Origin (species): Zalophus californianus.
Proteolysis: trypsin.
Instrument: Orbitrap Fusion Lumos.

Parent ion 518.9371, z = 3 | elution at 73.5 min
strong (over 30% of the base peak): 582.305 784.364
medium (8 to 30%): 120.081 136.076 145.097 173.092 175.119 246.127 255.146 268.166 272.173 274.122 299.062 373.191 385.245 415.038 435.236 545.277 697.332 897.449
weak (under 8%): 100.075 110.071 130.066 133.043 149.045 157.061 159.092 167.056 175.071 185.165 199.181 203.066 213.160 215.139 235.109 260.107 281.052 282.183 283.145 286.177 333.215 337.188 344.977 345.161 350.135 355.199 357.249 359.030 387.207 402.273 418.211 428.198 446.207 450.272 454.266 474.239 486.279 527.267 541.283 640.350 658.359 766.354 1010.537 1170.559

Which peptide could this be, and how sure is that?
ATLVC(+57.02)LISDFYPR (very strong)

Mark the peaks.
* 784.36 = y6
* 582.31 = y4
* 120.08 = F immonium
* 697.33 = y5
* 272.17 = y2
* 435.24 = y3
* 255.15 = y2-NH3
* 268.17 = b3-H2O
* 897.45 = y7
* 136.08 = Y immonium
* 246.13 = int(C(+57.02)L-CO)
* 373.19 = int(LVC(+57.02))
* 545.28 = b5
* 175.12 = y1
* 145.10 = a2
* 173.09 = b2
* 274.12 = int(C(+57.02)L)
* 385.25 = b4
* 260.11 = int(VC(+57.02))
* 640.35 = b6-H2O
* 133.04 = C(cam) immonium
* 527.27 = b5-H2O
* 185.17 = int(LV-CO)
* 350.14 = int(SDF)
* 658.36 = b6
* 286.18 = b3
* 1170.56 = y9
* 766.35 = y6-H2O
* 203.07 = int(SD)
* 418.21 = y3-NH3
* 1010.54 = y8
* 387.21 = int(C(+57.02)LI)
* 213.16 = int(LV)
* 283.15 = y4-NH3++
* 474.24 = int(TLVC(+57.02))
* 175.07 = int(SD-CO)
* 486.28 = int(LVC(+57.02)L)
* 215.14 = int(TL)
* 357.25 = a4

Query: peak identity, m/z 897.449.
The ion y7 gives the peak at m/z 897.449; it corresponds to the last 7 residues (ISDFYPR), charge 1+.

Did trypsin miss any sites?
Zero missed sites.

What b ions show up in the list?
b2, b3, b4, b5 and b6.

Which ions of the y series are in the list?
y1, y2, y3, y4, y5, y6, y7, y8 and y9.